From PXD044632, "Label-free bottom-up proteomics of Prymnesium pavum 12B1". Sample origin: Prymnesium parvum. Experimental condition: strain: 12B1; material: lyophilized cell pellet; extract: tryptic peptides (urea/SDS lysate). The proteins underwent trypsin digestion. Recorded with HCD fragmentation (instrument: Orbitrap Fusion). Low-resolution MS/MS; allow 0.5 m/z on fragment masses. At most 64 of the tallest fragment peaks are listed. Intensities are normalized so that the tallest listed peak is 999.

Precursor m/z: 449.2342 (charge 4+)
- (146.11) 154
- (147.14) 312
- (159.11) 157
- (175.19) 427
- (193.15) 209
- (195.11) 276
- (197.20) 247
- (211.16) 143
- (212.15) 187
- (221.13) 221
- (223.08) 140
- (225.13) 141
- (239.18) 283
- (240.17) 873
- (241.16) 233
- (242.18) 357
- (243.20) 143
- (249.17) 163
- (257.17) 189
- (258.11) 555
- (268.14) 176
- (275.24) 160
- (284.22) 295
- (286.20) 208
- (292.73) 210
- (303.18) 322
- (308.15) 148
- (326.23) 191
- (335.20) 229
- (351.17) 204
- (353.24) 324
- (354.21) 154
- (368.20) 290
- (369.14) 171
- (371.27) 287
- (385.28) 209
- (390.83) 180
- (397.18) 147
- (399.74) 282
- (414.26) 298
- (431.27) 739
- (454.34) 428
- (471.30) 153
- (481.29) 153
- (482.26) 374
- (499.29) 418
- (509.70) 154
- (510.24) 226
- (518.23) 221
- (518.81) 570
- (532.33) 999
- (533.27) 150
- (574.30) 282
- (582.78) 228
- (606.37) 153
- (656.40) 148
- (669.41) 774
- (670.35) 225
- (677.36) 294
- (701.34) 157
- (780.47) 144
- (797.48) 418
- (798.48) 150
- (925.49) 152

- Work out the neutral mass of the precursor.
  Subtract 1.00728 from the m/z and multiply the result by 4: 1792.908 Da.

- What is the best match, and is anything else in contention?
  LKEQIEQQQHTQQR (prob. 99%)

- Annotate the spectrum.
  y4 at 532.33, y5 at 669.41, y3 at 431.27, y1 at 175.19, y6 at 797.48, b4 or b8^2+ at 499.29, b4-NH3 at 482.26, b2 at 242.18, b3-H2O at 353.24, y2 at 303.18, y3-NH3 at 414.26, b3 at 371.27, y5^2+ at 335.20, y5 iso1 at 670.35, y2-NH3 at 286.20, b4-H2O at 481.29, a4 at 471.30, y7 at 925.49, y4 iso1 at 533.27, y6 iso1 at 798.48